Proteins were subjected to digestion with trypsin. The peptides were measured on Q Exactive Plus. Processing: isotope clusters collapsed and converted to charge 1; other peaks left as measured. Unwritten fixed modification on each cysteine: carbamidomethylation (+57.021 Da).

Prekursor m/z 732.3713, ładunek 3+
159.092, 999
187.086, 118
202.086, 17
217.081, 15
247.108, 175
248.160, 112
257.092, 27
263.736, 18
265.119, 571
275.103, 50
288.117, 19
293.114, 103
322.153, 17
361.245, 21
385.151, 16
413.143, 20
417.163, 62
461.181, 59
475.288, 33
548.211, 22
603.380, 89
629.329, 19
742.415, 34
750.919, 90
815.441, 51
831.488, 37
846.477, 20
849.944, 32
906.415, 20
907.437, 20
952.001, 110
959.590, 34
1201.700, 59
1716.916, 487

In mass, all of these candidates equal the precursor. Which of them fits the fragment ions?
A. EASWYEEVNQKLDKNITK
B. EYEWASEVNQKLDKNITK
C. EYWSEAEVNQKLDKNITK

Result: C, EYWSEAEVNQKLDKNITK.

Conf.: 99%
Interpreted peaks:
m/z 248.160: y(2)
m/z 361.245: y(3)
m/z 475.288: y(4)
m/z 603.380: y(5)
m/z 831.488: y(7)
m/z 959.590: y(8)
m/z 1201.700: y(10)
m/z 750.919: y(13)^2
m/z 815.441: y(14)^2
m/z 1716.916: y(15)
m/z 952.001: y(16)^2
m/z 293.114: b(2)
m/z 742.415: y(13)-NH3^2
m/z 849.944: y(15)-H2O^2
m/z 275.103: b(2)-H2O
m/z 461.181: b(3)-H2O
m/z 548.211: b(4)-H2O
m/z 265.119: a(2)
m/z 217.081: internal-SE
m/z 288.117: internal-SEA
m/z 417.163: internal-SEAE
m/z 159.092: immonium W